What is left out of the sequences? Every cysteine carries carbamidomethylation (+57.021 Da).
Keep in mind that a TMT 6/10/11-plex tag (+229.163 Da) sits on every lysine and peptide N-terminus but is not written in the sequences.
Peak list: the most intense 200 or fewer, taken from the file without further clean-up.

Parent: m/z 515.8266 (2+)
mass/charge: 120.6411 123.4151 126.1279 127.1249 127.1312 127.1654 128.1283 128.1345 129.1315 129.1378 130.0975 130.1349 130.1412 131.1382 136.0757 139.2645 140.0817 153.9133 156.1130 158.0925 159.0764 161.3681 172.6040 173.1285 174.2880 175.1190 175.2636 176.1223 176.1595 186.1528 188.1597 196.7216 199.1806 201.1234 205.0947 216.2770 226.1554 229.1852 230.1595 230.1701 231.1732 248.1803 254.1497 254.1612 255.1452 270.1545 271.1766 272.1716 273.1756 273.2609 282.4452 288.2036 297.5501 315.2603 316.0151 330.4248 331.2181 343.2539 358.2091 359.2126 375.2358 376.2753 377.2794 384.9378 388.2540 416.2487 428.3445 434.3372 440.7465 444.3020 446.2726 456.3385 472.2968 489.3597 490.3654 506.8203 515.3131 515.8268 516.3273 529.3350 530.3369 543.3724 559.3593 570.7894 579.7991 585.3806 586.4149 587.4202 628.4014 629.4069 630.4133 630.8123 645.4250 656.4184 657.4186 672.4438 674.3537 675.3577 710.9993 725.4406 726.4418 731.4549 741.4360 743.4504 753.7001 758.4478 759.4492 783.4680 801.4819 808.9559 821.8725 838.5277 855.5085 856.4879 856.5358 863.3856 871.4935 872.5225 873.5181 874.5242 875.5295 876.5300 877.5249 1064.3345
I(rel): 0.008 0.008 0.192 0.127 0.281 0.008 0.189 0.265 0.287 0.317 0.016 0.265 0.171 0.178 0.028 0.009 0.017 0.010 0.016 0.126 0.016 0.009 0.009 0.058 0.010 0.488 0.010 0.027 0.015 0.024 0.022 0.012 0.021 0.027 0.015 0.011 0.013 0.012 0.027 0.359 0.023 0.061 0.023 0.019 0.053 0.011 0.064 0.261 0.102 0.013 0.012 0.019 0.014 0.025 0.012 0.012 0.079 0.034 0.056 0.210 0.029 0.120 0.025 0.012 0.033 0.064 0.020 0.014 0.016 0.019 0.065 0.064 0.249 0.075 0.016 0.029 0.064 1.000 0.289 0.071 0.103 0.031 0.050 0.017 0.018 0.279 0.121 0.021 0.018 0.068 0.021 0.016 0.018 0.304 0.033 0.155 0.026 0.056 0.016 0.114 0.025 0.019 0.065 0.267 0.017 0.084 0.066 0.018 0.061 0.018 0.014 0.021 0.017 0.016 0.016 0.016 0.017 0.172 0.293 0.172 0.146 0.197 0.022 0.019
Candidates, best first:
- ELLASLR, 0.99
Mods: only the fixed ones
Elemental formula: C43[13C]4H84N11[15N]O13
Calculated monoisotopic mass: 1029.6385 Da
Bonds covered: 6 of 6
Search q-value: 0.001
Protein's organism: Homo sapiens
Precursor neutral mass: 1029.639 Da
Ion assignments: 126.1279 -> tag reporter | 127.1249 -> tag reporter | 127.1312 -> tag reporter | 128.1283 -> tag reporter | 128.1345 -> tag reporter | 129.1315 -> tag reporter | 129.1378 -> tag reporter | 130.1349 -> tag reporter | 130.1412 -> tag reporter | 131.1382 -> tag reporter | 158.0925 -> y_1-NH3 | 159.0764 -> int(AS) | 173.1285 -> int(SL-CO) | 175.1190 -> y_1 | 176.1223 -> y_1 isotope | 201.1234 -> int(SL) | 230.1701 -> cleaved tag | 231.1732 -> cleaved tag isotope | 271.1766 -> y_2-NH3 | 288.2036 -> y_2 | 331.2181 -> a_1 | 358.2091 -> y_3-NH3 | 359.2126 -> b_1 | 375.2358 -> y_3 | 444.3020 -> a_2 | 446.2726 -> y_4 | 472.2968 -> b_2 | 506.8203 -> p-H2O^2+ | 515.8268 -> p^2+ | 516.3273 -> p^2+ isotope | 559.3593 -> y_5 | 585.3806 -> b_3 | 656.4184 -> b_4 | 657.4186 -> b_4 isotope | 672.4438 -> y_6 | 725.4406 -> b_5-H2O | 726.4418 -> b_5-H2O isotope | 743.4504 -> b_5 | 838.5277 -> b_6-H2O | 856.5358 -> b_6

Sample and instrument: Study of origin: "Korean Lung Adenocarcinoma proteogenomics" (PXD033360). The sample derives from Homo sapiens. The digest was prepared with trypsin. Acquired on Q Exactive with HCD.